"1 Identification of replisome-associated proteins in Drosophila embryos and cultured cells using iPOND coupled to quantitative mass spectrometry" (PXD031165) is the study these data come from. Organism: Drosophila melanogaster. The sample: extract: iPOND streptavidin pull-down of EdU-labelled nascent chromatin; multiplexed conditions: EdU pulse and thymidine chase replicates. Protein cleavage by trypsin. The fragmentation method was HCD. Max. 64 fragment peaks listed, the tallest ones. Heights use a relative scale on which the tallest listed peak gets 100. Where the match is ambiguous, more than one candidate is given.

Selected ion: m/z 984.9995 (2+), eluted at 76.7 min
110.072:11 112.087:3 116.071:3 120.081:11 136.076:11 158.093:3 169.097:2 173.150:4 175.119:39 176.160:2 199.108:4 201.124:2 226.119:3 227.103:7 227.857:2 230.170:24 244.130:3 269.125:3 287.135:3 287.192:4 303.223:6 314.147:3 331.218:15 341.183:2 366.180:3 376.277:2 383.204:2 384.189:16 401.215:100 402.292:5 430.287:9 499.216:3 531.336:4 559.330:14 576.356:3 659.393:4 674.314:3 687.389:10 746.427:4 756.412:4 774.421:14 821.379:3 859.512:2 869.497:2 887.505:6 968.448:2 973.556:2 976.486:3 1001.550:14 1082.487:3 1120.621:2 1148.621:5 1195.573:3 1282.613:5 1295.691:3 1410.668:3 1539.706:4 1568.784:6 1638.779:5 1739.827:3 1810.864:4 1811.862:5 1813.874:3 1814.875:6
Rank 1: [TMT6plex]-TVEQSLNFFGTDPER
Conf.: 99%
Explained intensity: 82%
Source protein: Calcium-transporting ATPase sarcoplasmic/endoplasmic reticulum type (SERCA, P22700)
Position in protein: 8-22
Protein's organism: Drosophila melanogaster
Annotated peaks: y_1 = 175.12, y_3 = 401.22, y_6 = 674.31, y_7 = 821.38, y_8 = 968.45, y_9 = 1082.49, y_10 = 1195.57, y_11 = 1282.61, y_12 = 1410.67, y_13 = 1539.71, y_14 = 1638.78, b_1 = 331.22, b_2 = 430.29, b_3 = 559.33, b_4 = 687.39, b_5 = 774.42, b_6 = 887.51, b_7 = 1001.55, b_8 = 1148.62, b_9 = 1295.69, b_12 = 1568.78, y_1-NH3 = 158.09, y_2-NH3 = 287.14, y_3-H2O = 383.20, y_3-NH3 = 384.19, y_4-NH3 = 499.22, b_5-H2O = 756.41, b_6-H2O = 869.50, a_1 = 303.22, a_2 = 402.29, a_3 = 531.34, a_4 = 659.39, a_5 = 746.43, a_6 = 859.51, a_7 = 973.56, a_8 = 1120.62, precursor-NH3++ = 976.49, internal PE-CO = 199.11, internal SL = 201.12, internal PE = 227.10, imm. R-NH3 = 112.09, imm. F = 120.08, tag ion = 230.17